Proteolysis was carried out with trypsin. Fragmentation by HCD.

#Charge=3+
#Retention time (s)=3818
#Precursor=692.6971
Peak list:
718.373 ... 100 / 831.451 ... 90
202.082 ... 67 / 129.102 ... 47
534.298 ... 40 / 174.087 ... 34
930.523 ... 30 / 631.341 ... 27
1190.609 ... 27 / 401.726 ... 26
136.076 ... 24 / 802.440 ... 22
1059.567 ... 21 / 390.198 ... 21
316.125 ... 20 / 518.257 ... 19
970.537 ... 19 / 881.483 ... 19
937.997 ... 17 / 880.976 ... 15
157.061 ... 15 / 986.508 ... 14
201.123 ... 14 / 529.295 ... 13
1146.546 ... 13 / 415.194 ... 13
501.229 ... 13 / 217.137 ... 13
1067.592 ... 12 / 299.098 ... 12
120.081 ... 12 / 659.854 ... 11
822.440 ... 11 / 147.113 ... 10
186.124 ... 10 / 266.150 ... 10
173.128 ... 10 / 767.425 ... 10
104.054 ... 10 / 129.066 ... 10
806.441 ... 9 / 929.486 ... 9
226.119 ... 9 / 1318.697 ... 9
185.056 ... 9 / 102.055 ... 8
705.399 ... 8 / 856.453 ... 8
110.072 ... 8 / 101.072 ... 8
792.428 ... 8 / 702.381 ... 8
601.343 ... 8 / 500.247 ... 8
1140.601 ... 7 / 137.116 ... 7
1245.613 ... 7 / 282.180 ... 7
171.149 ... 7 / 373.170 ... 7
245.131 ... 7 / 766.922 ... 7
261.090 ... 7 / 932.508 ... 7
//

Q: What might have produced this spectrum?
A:
1. NSNVETLKMEVISLQNEK 0.99

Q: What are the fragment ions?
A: 101.072 [Q immonium], 102.055 [E immonium], 104.054 [M immonium], 129.102 [y1-H2O], 147.113 [y1], 173.128 [internal IS-CO], 174.087 [a2], 185.056 [b2-NH3], 201.123 [internal IS], 202.082 [b2], 261.090 [internal ME], 299.098 [b3-NH3], 316.125 [b3], 373.170 [y3-NH3], 390.198 [y3], 415.194 [b4], 500.247 [y4-H2O], 501.229 [y4-NH3], 518.257 [y4], 631.341 [y5], 659.854 [y11 2+], 718.373 [y6], 766.922 [y13 2+], 767.425 [y13 2+ iso1], 822.440 [y14-H2O 2+], 831.451 [y7], 880.976 [y15 2+], 881.483 [y15 2+ iso1], 929.486 [y16-NH3 2+], 930.523 [y8], 937.997 [y16 2+], 1059.567 [y9], 1146.546 [b10], 1190.609 [y10], 1245.613 [b11], 1318.697 [y11]

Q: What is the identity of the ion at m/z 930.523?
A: The ion observed at m/z 930.523 is y8. It represents the last 8 residues (VISLQNEK), charge 1+.

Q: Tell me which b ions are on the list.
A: b2, b3, b4, b10 and b11.

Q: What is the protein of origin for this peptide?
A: DNA repair protein RAD50 (RAD50, Q92878), residues 494 to 511.

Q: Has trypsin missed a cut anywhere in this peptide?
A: No cut occurred after K8, so the count is 1.